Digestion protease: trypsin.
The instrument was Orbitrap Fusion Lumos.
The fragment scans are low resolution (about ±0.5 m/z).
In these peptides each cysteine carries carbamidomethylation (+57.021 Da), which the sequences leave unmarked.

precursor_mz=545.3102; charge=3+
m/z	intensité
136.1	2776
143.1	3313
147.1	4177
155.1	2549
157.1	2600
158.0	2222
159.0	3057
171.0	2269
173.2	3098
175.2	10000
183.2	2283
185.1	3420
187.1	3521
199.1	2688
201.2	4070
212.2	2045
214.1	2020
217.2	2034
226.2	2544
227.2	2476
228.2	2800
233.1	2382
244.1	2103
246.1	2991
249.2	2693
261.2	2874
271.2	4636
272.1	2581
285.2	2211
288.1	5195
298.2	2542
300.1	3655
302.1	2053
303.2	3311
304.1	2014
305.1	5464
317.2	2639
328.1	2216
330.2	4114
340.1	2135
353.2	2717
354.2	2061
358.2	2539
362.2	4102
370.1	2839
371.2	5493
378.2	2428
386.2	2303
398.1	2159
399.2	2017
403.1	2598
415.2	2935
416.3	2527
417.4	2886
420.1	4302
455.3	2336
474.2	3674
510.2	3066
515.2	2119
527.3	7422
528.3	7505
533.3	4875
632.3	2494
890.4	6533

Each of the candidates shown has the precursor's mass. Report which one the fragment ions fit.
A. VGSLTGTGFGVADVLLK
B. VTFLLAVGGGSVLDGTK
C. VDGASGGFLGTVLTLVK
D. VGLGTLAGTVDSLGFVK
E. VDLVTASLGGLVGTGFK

The answer is B. Counting the matched b and y ions gives 7 for A, 9 for B, 4 for C, 3 for D and 5 for E.

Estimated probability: 99%
Assignments:
m/z 147.1: y1
m/z 305.1: y3
m/z 420.1: y4
m/z 533.3: y5
m/z 632.3: y6
m/z 417.4: y9^2+
m/z 890.4: y10
m/z 201.2: b2
m/z 173.2: a2